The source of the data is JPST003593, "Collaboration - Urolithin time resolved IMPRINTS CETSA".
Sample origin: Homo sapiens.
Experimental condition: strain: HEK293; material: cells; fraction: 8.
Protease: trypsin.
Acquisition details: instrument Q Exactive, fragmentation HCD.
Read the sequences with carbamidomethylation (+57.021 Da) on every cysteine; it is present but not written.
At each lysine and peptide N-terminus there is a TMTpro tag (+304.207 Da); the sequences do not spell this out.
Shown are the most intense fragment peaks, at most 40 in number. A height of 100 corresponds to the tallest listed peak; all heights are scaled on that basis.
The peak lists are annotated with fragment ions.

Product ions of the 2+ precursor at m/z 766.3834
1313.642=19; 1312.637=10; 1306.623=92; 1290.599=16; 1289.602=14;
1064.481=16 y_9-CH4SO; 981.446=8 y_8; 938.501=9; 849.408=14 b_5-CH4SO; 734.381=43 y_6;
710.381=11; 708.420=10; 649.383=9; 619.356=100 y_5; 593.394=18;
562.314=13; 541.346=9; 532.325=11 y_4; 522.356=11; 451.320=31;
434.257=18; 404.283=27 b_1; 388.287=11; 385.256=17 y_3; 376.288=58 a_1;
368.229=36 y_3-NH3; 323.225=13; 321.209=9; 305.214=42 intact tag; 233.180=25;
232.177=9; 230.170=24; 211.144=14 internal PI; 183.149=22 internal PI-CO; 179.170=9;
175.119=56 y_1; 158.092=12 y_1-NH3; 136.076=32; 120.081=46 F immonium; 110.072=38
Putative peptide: VM[Oxidation]SCDSFPIR
P(correct): 99%
Mods: oxidation on M2 | Error: +1.8 ppm | Intensity explained: 53% | Bond coverage: 7 of 9 | From protein: Zinc finger CCCH-type antiviral protein 1 (ZC3HAV1, Q7Z2W4) | Residues: 578-587 | Taxon: Homo sapiens | Precursor neutral mass: 1530.752 Da